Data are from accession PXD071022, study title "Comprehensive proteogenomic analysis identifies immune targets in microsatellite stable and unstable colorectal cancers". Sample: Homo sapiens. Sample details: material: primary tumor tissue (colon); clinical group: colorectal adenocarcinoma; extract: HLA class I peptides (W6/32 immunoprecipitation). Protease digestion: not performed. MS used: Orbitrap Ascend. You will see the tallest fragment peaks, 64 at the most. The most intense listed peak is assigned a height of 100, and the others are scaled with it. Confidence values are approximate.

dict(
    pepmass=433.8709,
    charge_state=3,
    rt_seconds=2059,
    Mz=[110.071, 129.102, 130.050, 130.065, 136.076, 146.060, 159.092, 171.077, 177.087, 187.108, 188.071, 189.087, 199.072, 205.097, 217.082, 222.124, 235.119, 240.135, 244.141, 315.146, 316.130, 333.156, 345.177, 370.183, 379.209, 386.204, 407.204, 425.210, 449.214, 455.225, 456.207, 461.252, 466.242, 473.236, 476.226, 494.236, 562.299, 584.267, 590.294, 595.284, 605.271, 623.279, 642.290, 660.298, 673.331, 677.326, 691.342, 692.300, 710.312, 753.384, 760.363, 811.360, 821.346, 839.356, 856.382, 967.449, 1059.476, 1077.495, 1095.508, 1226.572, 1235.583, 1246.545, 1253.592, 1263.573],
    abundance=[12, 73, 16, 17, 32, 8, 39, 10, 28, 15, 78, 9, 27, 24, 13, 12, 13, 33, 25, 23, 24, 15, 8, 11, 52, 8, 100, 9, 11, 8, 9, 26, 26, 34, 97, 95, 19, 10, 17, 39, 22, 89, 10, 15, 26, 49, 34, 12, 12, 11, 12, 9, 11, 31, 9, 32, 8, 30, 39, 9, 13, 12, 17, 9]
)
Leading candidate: RSYSESEKQW
Confidence: 99%
Other candidates: n/a
Modifications: none | Elemental formula: C56H82N16O20 | Theoretical neutral mass: 1298.5891 Da | Precursor mass error: +1.3 ppm | Explained intensity: 66% | Bond coverage: 8 of 9 | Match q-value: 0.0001 | From protein: CDKN2AIP N-terminal-like protein (CDKN2AIPNL, Q96HQ2) | Residues the ladder does not order: R1-S2
Peak labels: 136.076 = immonium Y | 159.092 = immonium W | 189.087 = SE-CO internal | 199.072 = SE-H2O internal | 205.097 = y1 | 217.082 = SE internal | 244.141 = b2 | 315.146 = y2-H2O | 316.130 = y2-NH3 | 333.156 = y2 | 345.177 = SEK internal | 379.209 = a3 | 386.204 = EKQ internal | 407.204 = b3 | 461.252 = y3 | 466.242 = a4 | 473.236 = SEKQ internal | 476.226 = b4-H2O | 494.236 = b4 | 590.294 = y4 | 595.284 = a5 | 605.271 = b5-H2O | 623.279 = b5 | 660.298 = y5-NH3 | 677.326 = y5 | 692.300 = b6-H2O | 710.312 = b6 | 811.360 = a7 | 821.346 = b7-H2O | 839.356 = b7 | 967.449 = b8 | 1077.495 = b9-H2O | 1095.508 = b9